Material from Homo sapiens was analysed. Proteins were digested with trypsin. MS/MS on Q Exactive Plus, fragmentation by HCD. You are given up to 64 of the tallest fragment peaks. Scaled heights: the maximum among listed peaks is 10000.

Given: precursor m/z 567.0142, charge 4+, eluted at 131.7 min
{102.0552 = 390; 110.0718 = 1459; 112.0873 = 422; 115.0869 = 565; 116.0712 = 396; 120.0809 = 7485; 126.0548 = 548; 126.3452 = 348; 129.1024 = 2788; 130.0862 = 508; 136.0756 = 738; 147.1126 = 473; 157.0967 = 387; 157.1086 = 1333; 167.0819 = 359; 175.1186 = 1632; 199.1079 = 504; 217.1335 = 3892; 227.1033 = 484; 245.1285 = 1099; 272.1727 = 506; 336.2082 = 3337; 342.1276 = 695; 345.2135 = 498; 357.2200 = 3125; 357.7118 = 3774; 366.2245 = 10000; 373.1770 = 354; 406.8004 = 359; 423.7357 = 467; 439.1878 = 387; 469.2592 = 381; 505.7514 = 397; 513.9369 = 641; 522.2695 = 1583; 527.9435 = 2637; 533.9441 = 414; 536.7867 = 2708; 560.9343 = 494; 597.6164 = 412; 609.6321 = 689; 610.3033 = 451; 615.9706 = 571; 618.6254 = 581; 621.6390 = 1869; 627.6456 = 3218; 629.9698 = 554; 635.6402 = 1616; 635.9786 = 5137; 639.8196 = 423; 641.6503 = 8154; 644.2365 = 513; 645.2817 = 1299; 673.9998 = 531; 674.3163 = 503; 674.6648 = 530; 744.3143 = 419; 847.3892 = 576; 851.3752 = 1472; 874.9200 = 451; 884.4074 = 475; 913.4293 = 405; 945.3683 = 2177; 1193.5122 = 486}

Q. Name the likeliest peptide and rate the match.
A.
1) FPPEDFRHS(ph)PEDFRRPR | 99%

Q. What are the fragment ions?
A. Imm-E 102.0552 | Imm-H 110.0718 | Imm-R-NH3 112.0873 | Imm-F 120.0809 | y1-H2O 157.1086 | y1 175.1186 | a2 217.1335 | b2 245.1285 | y2 272.1727 | internal PED 342.1276 | y5-NH3^2+ 357.7118 | y5^2+ 366.2245 | y6^2+ 423.7357 | y8^2+ 536.7867 | y10-H3PO4^2+ 639.8196 | y15^3+ 674.3163

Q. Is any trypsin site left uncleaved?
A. 2: after R7 and R14.

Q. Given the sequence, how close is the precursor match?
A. The deviation from the calculated m/z of 567.0142 is 0.0 ppm.